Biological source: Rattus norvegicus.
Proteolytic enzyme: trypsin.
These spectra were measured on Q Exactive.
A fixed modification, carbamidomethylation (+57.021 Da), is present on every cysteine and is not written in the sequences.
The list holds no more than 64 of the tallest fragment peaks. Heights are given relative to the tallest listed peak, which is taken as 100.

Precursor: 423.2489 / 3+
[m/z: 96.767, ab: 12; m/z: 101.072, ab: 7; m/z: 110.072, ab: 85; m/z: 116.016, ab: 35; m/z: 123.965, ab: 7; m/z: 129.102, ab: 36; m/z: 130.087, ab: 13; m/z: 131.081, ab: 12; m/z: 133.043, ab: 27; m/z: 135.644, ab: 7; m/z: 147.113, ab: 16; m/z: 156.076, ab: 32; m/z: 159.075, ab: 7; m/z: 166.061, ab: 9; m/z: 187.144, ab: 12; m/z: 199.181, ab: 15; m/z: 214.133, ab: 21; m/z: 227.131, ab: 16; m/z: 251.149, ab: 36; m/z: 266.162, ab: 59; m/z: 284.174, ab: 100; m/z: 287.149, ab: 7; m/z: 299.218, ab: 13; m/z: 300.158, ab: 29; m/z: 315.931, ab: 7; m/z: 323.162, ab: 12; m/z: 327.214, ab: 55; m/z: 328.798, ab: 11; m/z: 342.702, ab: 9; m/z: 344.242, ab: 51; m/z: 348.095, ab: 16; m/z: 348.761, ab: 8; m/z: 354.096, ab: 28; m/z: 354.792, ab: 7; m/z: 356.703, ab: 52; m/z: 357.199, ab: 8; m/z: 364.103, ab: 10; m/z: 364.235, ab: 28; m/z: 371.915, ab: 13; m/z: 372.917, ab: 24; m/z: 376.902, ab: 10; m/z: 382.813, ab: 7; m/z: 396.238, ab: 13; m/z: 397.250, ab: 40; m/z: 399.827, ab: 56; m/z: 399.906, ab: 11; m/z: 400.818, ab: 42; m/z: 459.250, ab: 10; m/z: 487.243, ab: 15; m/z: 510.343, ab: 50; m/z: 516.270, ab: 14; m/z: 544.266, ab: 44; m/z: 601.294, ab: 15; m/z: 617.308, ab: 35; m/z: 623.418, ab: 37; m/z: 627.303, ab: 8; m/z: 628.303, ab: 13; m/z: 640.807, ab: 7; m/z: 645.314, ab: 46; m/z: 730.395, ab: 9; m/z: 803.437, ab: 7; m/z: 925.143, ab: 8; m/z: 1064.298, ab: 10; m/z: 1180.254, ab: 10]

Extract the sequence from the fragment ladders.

The neutral mass of the precursor (m/z 423.2489, 3+) is 1266.725 Da.

In the y series, reading runs from the C-terminus and begins at water plus a proton (19.018):
y1 147.113: +128.095 = K
y2 284.174: +137.061 = H
y3 397.250: +113.076 = L/I
y4 510.343: +113.093 = L/I
y5 623.418: +113.075 = L/I
Between the last y ion and the whole peptide (MH+): 644.31 = a gap that this step does not resolve

The b series goes from the N-terminus, and its starting value is a proton (1.007):
b2 214.133: +213.126 = perhaps G + R, or N + V (order unknown)
b3 327.214: +113.081 = L/I
b4 487.243: +160.029 = C(+57.02)
b5 544.266: +57.023 = G
b6 645.314: +101.048 = T

Partial sequence: [213.126]LCGTLLLHK. L is written for L/I.

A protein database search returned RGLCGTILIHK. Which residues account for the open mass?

RG weighs 213.123, for the gap of 213.126.
Calculated mass 1266.723 Da; observed 1266.725 Da.

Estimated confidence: 0.99
Matched peaks:
y1 147.113
y2 284.174
y3 397.250
y4 510.343
y5 623.418
b2 214.133
b3 327.214
b4 487.243
b5 544.266
b6 645.314
b6++ 323.162
y1-H2O 129.102
y1-NH3 130.087
y2-H2O 266.162
b6-H2O 627.303
a3 299.218
a4 459.250
a5 516.270
int(LIH) 364.235
H immonium 110.072
C(cam) immonium 133.043